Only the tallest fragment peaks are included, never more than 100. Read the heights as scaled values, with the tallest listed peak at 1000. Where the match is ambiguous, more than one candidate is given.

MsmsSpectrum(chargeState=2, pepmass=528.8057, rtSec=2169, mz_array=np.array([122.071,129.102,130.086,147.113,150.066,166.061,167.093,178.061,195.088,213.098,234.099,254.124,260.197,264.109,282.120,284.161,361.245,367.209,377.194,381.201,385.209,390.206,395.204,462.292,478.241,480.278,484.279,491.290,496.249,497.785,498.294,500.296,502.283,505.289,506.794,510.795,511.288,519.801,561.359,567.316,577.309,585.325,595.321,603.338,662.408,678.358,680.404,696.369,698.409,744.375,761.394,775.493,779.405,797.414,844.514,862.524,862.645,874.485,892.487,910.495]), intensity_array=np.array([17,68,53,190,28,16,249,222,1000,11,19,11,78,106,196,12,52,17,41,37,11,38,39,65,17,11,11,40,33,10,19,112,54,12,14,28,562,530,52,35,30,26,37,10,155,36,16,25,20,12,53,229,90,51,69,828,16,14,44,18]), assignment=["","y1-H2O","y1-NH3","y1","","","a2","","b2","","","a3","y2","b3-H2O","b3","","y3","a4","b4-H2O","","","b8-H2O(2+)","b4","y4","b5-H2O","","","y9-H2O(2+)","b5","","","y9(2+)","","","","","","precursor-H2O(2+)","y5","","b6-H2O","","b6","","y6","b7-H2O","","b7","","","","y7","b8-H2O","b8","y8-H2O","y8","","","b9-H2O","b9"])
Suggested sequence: GHSLTVTTIK
Reliability: 99%
PTMs: none
Elemental formula: C46H81N13O15
Theoretical neutral mass: 1055.5975 Da
Precursor error: -0.6 ppm
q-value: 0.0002
Neutral mass: 1055.597 Da

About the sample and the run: The sample was prepared from Schizosaccharomyces pombe. Experimental condition: strain: h- cwf28-TAP::KanMX4; genotype: Cwf28 C-terminally TAP-tagged; material: tandem affinity purification eluate from cells; treatment: bait: Cwf28-TAP; medium: YE + 5S, 32 °C; extract: tandem affinity purification, tryptic digest. Protease used: trypsin. The fragmentation method was HCD, and the measurements were made on LTQ Orbitrap Elite.